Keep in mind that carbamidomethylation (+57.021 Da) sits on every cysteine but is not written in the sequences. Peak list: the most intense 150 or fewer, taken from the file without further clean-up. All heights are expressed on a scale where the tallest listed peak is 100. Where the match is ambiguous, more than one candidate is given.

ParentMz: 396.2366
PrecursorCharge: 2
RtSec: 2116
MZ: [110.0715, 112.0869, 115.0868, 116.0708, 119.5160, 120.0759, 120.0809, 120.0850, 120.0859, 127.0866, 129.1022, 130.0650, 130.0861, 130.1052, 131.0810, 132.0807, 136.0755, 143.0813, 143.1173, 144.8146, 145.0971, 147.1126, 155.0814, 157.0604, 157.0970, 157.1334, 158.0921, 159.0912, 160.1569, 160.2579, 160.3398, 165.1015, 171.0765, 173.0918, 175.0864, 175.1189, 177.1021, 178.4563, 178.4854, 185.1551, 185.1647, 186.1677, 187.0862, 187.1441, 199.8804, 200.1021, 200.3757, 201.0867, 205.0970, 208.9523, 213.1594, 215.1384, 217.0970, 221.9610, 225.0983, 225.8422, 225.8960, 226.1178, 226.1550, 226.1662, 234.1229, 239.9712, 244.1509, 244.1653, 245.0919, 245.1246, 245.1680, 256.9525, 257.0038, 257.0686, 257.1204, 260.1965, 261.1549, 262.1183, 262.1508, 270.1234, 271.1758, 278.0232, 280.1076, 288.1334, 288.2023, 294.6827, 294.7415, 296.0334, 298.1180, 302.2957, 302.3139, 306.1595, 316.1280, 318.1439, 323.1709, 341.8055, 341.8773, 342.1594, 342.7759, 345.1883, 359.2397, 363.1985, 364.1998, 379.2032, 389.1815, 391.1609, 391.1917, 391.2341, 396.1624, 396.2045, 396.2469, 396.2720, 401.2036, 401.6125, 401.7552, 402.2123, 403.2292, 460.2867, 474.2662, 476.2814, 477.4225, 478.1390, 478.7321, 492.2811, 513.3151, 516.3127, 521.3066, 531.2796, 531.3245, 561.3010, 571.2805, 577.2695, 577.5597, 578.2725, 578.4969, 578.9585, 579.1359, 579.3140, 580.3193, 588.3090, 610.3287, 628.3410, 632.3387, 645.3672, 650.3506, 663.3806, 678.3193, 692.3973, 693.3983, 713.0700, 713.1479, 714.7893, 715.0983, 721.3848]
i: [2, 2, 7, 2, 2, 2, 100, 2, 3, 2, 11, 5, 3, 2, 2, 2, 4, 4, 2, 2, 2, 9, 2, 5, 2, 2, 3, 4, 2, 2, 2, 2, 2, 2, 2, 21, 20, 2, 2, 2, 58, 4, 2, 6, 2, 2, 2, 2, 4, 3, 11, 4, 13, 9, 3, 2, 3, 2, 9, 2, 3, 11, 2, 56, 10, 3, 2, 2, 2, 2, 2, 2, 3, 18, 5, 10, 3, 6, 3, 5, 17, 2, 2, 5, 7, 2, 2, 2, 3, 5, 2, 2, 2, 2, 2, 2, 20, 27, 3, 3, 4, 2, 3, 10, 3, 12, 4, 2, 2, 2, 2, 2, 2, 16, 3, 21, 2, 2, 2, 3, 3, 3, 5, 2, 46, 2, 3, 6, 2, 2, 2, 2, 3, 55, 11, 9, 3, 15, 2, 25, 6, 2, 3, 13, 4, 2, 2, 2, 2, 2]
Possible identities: {"VISTFPK": "confident, 99%"}
Mods: none
Elemental formula: C38H62N8O10
Theoretical neutral mass: 790.4589 Da
Mass error: -0.3 ppm
Backbone bonds with an ion: 6 of 6
Protein: 2-oxoglutarate dehydrogenase, mitochondrial (A0A0F7SJU1)
Residues: 613-619
Protein's organism: Phaffia rhodozyma
Measured neutral mass: 790.459 Da
Stretches of unproven order: none
Peak assignments:
120.08 imm F
129.10 y1-H2O
130.09 y1-NH3
130.11 y1-H2O 13C
147.11 y1
185.16 a2
186.17 a2 13C
213.16 b2
226.16 y2-H2O
244.17 y2
245.17 y2 13C
391.23 y3
474.27 y4-H2O
492.28 y4
561.30 y5-H2O
579.31 y5
580.32 y5 13C
692.40 y6
693.40 y6 13C
Apparently also in the isolation window: FNATALR, charge 2, m/z 396.72; its peaks: y1 175.12, b2 262.12, y2 288.20, y3 359.24, y4 460.29, y5 531.32, y6 645.37

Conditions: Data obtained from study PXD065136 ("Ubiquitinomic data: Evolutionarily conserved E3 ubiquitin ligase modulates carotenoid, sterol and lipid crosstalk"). Sample origin: Phaffia rhodozyma. Sample conditions: strain: CBS 6938; material: cells; time: 12 h culture; extract: K-ε-GG ubiquitin remnant peptide enrichment. Proteins were digested with trypsin. Tandem mass spectra were obtained on Q Exactive HF-X by means of HCD fragmentation.